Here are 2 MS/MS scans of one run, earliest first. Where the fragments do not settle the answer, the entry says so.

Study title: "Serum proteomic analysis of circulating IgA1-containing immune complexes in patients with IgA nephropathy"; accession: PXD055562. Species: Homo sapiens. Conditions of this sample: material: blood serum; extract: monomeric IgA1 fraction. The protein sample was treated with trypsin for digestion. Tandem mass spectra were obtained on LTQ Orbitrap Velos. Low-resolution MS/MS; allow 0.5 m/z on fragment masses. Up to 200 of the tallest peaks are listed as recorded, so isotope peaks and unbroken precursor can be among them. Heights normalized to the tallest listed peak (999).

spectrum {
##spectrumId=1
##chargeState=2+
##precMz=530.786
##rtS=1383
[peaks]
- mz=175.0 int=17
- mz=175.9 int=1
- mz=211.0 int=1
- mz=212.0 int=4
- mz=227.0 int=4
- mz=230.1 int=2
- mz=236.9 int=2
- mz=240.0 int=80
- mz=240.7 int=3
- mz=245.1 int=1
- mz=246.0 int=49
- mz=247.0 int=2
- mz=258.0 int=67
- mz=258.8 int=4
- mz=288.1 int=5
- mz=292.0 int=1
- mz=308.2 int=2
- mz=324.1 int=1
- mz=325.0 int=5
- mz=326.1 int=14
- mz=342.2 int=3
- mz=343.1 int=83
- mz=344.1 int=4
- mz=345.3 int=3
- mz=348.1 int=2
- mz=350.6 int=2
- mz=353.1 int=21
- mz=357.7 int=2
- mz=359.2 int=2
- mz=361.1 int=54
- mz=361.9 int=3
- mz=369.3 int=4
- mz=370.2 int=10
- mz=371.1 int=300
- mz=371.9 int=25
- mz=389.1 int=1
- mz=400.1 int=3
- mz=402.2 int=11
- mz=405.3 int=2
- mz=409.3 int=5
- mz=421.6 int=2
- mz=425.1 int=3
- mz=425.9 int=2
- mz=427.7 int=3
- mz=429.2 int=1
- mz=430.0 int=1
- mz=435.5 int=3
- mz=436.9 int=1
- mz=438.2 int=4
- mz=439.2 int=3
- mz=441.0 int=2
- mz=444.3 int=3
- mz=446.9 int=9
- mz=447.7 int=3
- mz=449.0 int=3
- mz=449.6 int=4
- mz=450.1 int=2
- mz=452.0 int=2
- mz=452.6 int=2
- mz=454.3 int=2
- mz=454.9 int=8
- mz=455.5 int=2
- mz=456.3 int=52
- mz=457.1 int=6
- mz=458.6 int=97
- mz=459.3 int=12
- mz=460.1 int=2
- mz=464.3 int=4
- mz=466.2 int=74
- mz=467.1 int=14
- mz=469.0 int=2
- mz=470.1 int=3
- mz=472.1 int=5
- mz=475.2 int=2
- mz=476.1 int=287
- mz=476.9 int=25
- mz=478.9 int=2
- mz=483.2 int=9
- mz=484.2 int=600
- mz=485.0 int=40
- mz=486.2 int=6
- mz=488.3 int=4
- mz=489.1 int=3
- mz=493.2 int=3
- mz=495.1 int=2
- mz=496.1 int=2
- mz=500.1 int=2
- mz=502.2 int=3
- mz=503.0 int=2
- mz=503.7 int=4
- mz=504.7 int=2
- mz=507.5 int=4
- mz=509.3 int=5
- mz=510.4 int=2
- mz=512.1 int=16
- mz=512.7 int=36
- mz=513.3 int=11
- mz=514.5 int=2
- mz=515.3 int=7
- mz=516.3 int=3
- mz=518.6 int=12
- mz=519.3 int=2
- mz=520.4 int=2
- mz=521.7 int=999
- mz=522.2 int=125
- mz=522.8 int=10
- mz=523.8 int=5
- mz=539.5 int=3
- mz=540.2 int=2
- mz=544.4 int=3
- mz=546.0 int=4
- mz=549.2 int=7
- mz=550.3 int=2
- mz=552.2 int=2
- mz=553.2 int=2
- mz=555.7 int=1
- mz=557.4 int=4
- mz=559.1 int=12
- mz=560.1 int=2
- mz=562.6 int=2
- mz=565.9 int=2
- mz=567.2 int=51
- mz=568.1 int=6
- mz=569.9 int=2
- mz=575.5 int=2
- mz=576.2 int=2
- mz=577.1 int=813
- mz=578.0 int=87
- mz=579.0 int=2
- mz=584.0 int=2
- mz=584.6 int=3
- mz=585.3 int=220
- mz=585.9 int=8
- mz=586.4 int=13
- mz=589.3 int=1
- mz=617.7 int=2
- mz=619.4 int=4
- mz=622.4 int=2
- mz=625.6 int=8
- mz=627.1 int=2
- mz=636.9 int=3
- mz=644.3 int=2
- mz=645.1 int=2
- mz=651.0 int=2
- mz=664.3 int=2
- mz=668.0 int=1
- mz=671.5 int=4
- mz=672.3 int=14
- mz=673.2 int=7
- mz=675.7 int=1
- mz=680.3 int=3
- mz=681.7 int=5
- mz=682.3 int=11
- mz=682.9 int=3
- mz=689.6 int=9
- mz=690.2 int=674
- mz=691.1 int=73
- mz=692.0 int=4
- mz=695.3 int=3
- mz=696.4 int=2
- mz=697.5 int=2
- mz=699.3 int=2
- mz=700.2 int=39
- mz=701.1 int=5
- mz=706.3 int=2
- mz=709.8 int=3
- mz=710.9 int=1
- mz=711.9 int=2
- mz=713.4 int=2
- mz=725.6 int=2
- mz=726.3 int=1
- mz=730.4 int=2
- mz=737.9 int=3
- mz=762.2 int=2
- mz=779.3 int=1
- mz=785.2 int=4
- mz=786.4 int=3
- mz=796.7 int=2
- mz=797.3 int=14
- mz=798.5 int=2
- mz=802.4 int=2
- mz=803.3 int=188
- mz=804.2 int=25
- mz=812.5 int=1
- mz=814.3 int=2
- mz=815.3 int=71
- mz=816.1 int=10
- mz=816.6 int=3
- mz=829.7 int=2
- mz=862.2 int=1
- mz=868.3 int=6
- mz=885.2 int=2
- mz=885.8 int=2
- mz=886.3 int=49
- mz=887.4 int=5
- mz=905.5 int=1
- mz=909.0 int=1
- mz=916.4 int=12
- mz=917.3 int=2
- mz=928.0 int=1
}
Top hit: LQELESVSR
How sure: 25%
Alternatives: RTLLSPSGTE 10%
Explained peaks, assuming the first:
343.1	a3+ or y3-H2O+
353.1	b3-H2O+
361.1	y3+
371.1	b3+
456.3	a4+
466.2	b4-H2O+
467.1	b4-H2O+ iso1
484.2	b4+
485.0	b4+ iso1
521.7	precursor-H2O++
577.1	y5+
578.0	y5+ iso1
585.3	a5+
690.2	y6+
691.1	y6+ iso1
700.2	b6+
701.1	b6+ iso1
886.3	b8+
887.4	b8+ iso1

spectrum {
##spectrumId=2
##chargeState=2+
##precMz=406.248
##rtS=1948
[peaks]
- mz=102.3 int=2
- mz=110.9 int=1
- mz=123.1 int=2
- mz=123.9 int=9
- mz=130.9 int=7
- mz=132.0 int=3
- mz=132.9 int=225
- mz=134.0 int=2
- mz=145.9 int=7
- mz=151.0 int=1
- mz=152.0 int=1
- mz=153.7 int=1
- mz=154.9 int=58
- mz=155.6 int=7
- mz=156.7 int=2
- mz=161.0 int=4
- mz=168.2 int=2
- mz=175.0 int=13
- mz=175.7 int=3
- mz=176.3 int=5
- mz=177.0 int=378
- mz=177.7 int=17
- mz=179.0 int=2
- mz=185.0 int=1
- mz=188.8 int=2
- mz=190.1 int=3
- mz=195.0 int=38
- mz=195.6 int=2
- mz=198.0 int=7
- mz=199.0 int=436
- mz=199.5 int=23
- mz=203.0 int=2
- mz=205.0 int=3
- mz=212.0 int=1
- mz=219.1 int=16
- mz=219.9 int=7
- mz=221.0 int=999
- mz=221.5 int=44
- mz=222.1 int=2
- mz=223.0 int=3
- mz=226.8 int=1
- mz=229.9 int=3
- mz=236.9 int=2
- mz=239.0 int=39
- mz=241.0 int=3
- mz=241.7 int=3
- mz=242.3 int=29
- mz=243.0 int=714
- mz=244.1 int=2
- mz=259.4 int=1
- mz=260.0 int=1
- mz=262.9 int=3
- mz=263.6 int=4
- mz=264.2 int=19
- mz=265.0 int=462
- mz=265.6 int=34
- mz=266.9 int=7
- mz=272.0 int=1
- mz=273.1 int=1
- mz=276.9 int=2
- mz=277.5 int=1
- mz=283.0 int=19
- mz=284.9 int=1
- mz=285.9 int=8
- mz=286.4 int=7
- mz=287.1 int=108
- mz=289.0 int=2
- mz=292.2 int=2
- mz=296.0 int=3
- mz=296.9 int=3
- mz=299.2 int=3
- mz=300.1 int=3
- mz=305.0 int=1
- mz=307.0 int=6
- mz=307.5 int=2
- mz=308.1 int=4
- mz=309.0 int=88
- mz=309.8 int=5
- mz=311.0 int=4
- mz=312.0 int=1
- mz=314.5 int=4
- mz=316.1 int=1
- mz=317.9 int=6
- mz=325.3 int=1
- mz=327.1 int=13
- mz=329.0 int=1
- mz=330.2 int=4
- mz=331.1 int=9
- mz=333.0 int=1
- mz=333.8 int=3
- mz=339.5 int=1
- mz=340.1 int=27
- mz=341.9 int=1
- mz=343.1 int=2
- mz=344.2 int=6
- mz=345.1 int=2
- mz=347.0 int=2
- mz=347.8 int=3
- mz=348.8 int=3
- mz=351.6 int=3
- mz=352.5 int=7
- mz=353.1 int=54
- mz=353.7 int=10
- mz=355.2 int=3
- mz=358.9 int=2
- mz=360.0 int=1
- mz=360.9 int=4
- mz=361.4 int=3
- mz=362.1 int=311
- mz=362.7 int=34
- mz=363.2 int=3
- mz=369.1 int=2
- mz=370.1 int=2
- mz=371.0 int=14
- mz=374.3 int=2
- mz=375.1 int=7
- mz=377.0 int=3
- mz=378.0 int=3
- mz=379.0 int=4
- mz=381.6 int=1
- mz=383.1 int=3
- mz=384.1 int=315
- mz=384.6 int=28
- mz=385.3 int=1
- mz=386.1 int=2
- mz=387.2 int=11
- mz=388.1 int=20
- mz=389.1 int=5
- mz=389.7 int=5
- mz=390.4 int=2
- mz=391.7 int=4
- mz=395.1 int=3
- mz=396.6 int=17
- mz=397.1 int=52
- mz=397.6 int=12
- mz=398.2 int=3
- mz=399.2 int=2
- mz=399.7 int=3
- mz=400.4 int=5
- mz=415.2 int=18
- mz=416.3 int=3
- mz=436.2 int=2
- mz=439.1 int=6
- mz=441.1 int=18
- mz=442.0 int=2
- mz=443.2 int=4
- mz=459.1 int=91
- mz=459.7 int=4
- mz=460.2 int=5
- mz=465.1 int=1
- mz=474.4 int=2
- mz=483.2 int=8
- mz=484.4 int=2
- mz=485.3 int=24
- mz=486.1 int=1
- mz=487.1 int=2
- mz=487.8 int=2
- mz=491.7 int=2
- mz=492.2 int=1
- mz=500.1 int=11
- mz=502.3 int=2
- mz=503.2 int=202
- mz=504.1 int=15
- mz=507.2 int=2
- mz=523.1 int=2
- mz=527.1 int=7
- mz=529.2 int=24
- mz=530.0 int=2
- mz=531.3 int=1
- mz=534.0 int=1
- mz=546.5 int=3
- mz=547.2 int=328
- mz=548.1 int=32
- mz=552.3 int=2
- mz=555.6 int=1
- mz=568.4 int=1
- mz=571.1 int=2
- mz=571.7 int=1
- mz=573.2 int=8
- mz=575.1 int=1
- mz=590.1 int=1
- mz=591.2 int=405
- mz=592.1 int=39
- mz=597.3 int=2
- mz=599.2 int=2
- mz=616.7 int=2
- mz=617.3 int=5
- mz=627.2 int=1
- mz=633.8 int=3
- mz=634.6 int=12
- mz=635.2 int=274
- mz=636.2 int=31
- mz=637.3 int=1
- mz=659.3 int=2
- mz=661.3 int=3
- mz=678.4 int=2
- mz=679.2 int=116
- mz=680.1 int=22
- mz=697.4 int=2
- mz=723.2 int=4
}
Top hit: no confident match